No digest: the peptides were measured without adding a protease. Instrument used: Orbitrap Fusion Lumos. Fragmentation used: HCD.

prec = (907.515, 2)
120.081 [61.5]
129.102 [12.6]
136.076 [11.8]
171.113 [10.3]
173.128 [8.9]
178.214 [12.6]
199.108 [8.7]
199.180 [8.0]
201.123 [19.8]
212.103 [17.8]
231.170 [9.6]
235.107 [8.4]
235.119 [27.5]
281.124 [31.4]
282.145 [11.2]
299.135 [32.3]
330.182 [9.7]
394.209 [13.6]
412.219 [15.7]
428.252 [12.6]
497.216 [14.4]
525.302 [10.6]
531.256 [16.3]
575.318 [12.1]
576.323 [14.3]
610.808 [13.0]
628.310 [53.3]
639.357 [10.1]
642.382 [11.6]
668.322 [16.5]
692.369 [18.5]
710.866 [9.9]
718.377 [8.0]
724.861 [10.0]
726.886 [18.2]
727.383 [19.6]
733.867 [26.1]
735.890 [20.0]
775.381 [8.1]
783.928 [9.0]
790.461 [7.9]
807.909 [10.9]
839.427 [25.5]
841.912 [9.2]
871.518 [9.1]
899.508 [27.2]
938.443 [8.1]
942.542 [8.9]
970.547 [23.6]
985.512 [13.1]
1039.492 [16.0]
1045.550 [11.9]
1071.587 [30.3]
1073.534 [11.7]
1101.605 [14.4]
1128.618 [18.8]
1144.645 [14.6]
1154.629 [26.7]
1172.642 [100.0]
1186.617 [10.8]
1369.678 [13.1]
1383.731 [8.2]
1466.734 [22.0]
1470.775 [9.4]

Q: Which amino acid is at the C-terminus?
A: V, valine.

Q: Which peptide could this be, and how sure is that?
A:
1) APSNLRFLATTPNSLLV (99%)

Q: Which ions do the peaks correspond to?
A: 120.081 is imm F; 231.170 is y2; 281.124 is int. PSN-H2O; 299.135 is int. PSN; 412.219 is int. PSNL; 428.252 is int. NSLL; 525.302 is int. PNSLL; 639.357 is b6; 642.382 is y6; 692.369 is b13 2+; 726.886 is b14-H2O 2+; 727.383 is b14-H2O 2+ isotope; 735.890 is b14 2+; 871.518 is a8; 899.508 is b8; 970.547 is b9; 1071.587 is b10; 1144.645 is a11; 1154.629 is b11-H2O; 1172.642 is b11; 1383.731 is b13; 1470.775 is b14

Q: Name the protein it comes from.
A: Fibronectin (FN1, P02751), residues 1996 to 2012.

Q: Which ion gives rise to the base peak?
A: The peak at m/z 1172.642 comes from b11, that is, the first 11 residues (APSNLRFLATT), charge 1+.

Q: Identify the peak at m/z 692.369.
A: What appears at m/z 692.369 is b13 2+, namely the first 13 residues (APSNLRFLATTPN), charge 2+.